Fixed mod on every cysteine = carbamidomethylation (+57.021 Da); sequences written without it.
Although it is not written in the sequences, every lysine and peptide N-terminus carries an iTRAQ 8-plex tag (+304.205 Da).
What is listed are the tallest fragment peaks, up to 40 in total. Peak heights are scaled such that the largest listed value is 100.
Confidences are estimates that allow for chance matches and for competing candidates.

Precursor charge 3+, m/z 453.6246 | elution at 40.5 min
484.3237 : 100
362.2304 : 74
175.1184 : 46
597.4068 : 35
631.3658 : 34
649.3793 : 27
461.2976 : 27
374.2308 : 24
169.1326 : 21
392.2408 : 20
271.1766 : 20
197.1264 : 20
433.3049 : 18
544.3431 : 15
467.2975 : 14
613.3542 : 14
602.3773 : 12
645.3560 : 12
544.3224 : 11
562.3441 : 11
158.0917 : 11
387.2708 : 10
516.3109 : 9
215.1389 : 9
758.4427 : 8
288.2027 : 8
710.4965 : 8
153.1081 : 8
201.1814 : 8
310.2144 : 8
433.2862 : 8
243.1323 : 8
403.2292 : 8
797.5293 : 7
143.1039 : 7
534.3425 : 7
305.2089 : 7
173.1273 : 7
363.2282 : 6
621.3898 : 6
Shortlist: {"GVTSILPVLR": "near certain, 99%"}
Molecular formula: C55[13C]7H111N16[15N]O16; Calculated mass: 1357.8600 Da; Error: -5.9 ppm; Explained intensity: 73%; Cleavages seen: 9 of 9; Protein match: Stalled ribosome sensor GCN1 (Gcn1, E9PVA8); Position in protein: 2260-2269; Species: Mus musculus; Observed mass: 1357.852 Da
Peaks accounted for:
y4 484.3237
b1 362.2304
y1 175.1184
y5 597.4068
b4-18 631.3658
b4 649.3793
b2 461.2976
internal PV-28 169.1326
y2-17 271.1766
internal PV 197.1264
a2 433.3049
b3-18 544.3431
y4-17 467.2975
b3 562.3441
y1-17 158.0917
y3 387.2708
y2 288.2027
y6 710.4965
internal LPV 310.2144
y7 797.5293
a4 621.3898
Likely co-fragmented peptide: SPLLEIVER [z=3] - y3 403.2292, y4 516.3109, b3 602.3773, y5 645.3560, y6 758.4427

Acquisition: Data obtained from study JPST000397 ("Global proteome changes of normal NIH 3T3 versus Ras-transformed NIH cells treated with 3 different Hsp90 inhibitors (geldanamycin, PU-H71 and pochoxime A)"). The sample was prepared from Mus musculus. The sample: material: cultured fibroblast cells; time: 24 h treatment; medium: DMEM with 10% fetal bovine serum; mixed in run: normal NIH-3T3 and Ras-transformed NIH-3T3 cells treated with vehicle (DMSO), geldanamycin, PU-H71 or pochoxime A. Protease: trypsin. The instrument was TripleTOF 5600.